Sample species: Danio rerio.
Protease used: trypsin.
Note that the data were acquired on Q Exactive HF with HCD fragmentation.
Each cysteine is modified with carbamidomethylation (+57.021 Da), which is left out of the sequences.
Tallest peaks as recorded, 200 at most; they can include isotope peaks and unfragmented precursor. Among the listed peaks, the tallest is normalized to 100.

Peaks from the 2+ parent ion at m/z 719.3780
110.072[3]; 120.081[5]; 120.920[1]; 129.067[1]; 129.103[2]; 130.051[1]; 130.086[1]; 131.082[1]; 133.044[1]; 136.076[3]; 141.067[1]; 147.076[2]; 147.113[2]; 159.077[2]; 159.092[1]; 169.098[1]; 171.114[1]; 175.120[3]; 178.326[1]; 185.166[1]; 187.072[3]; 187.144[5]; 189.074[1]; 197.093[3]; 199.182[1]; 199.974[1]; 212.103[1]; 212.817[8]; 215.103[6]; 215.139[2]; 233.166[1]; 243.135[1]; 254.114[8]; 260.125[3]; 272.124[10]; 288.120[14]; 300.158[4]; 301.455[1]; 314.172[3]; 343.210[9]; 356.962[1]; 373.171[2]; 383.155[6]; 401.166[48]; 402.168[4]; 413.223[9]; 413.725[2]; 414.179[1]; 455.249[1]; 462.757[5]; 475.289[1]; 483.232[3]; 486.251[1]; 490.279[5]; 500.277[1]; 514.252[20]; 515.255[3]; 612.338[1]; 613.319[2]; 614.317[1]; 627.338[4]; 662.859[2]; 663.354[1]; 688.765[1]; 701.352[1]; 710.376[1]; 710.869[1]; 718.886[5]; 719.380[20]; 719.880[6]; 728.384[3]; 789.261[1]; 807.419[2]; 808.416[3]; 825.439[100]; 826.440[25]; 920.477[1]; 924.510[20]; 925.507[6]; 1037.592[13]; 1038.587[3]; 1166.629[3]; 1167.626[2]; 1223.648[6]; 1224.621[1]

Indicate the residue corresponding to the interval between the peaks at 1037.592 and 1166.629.
Measured gap 129.037 versus residue mass 129.043: a match to glutamate (E).

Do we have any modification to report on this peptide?
Yes: acetylation on the N-terminus.

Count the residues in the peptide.
It contains 13 residues.

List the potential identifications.
[+42.0106]-ATGELVPTHFPAR (prob. 0.99)

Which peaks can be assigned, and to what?
175.120 -> y1; 343.210 -> y3; 490.279 -> y4; 627.338 -> y5; 728.384 -> y6; 825.439 -> y7; 413.223 -> y7^2; 924.510 -> y8; 462.757 -> y8^2; 1037.592 -> y9; 1166.629 -> y10; 1223.648 -> y11; 612.338 -> y11^2; 662.859 -> y12^2; 215.103 -> b2; 272.124 -> b3; 401.166 -> b4; 514.252 -> b5; 613.319 -> b6; 710.376 -> b7; 807.419 -> y7-H2O; 808.416 -> y7-NH3; 197.093 -> b2-H2O; 254.114 -> b3-H2O; 383.155 -> b4-H2O; 373.171 -> a4; 710.869 -> p-NH3^2; 719.380 -> p^2; 131.082 -> internal TG-CO; 141.067 -> internal TG-H2O; 159.077 -> internal TG; 169.098 -> internal PA; 187.072 -> internal GE; 215.139 -> internal EL-CO; 243.135 -> internal EL; 288.120 -> internal TGE; 300.158 -> internal GEL; 110.072 -> H immonium; 120.081 -> F immonium; 402.168 -> b4 13C; 413.725 -> y7^2 13C; 515.255 -> b5 13C; 614.317 -> b6 13C; 719.880 -> p^2 13C; 826.440 -> y7 13C; 925.507 -> y8 13C; 1038.587 -> y9 13C; 1167.626 -> y10 13C

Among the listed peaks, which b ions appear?
b2, b3, b4, b5, b6 and b7.